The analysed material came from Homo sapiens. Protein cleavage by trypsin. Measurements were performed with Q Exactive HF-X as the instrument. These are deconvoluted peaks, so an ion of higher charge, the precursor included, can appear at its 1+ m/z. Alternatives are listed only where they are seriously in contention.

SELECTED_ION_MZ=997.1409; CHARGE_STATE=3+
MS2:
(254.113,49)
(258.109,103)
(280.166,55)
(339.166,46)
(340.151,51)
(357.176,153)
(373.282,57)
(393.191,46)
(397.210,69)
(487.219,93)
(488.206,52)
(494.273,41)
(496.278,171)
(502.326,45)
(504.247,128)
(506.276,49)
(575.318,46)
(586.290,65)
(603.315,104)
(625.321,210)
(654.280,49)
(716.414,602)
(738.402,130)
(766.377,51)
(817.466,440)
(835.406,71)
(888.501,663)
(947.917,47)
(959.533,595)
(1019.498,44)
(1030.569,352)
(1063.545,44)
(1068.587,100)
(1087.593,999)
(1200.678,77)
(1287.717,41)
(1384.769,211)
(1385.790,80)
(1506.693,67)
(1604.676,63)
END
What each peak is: b2 = 258.109; b3-H2O = 339.166; b3-NH3 = 340.151; b3 = 357.176; y3 = 393.191; b4-NH3 = 487.219; b4 = 504.247; y4 = 506.276; a5 = 575.318; b5-NH3 = 586.290; b5 = 603.315; y6 = 716.414; b6 = 766.377; y7 = 817.466; b7-H3PO4 = 835.406; y8 = 888.501; y9 = 959.533; b9-H3PO4 = 1019.498; y10 = 1030.569; y11 = 1087.593; y12 = 1200.678; y13 = 1287.717; y14 = 1384.769; b14-H3PO4 = 1506.693; b14 = 1604.676
Suggested sequence: QEVFVYS[+79.9663]PSPSSESPSLGAAATPIIMSR via the M+1 peak, probability 0.45; QEVFVYSPS[+79.9663]PSSESPSLGAAATPIIMSR via the M+1 peak, probability 0.30; QEVFVYSPSPSSES[+79.9663]PSLGAAATPIIMSR via the M+1 peak, probability 0.15
From protein: Rap1 GTPase-activating protein 2 (RAP1GAP2, Q684P5)